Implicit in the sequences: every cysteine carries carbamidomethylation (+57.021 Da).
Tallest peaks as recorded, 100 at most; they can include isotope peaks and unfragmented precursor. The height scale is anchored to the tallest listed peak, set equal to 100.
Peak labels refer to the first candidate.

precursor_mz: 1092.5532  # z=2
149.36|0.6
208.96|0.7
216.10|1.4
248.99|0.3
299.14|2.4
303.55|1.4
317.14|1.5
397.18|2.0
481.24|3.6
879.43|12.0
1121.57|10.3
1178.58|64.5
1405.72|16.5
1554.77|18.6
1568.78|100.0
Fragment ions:
mz,ion
879.43,y8
1121.57,y10 +LE
1178.58,y11 +G
1405.72,y13 +NL
1568.78,y14 +Y
216.10,int(TN)
Candidate: SLTNTVYNLGLEGEYGNALR
Conf.: strong, 90%
Close rivals: none found
Mass error: +2.7 ppm | Intensity explained: 87% | Precursor neutral mass: 2183.092 Da

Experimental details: Sample source (organism): Chlamydomonas reinhardtii. Conditions of this sample: material: cells, membrane-enriched pellet; treatment: control (UV-B blocked); time: 16 h; medium: High Salt Medium. Enzyme: trypsin. Measurements were performed with Q Exactive HF as the instrument.